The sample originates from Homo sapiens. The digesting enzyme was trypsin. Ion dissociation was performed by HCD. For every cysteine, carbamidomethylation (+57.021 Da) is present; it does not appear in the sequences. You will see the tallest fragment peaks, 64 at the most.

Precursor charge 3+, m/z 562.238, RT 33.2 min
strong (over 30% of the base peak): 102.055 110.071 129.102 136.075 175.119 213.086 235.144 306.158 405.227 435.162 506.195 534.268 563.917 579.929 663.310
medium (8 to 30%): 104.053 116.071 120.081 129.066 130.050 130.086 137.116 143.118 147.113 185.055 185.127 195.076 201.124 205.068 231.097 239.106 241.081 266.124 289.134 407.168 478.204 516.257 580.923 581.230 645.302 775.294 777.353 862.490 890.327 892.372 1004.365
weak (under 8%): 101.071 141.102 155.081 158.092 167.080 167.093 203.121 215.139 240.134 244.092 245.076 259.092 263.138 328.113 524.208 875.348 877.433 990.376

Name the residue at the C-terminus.
R (arginine).

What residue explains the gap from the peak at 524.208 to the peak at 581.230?
They sit 57.022 apart, and that matches glycine (G) (residue mass 57.021).

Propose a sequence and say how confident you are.
EEGHAGPDDNEEVMR
How sure: high, 99%
Alternatives: none in contention

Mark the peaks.
101.07	int AG-CO
102.06	a1
104.05	immonium M
110.07	immonium H
129.07	int AG
155.08	int GP
158.09	y1-NH3
175.12	y1
213.09	int PD
231.10	a2
241.08	b2-H2O
244.09	int NE
259.09	b2
266.12	int GHA
289.13	y2-NH3
306.16	y2
328.11	int PDD
405.23	y3
435.16	b4-H2O
506.20	b5-H2O
516.26	y4-H2O
524.21	b5
534.27	y4
581.23	b6
645.30	y5-H2O
663.31	y5
775.29	b8-H2O
777.35	y6
875.35	y7-NH3
890.33	b9-H2O
892.37	y7
990.38	y8-NH3
1004.37	b10-H2O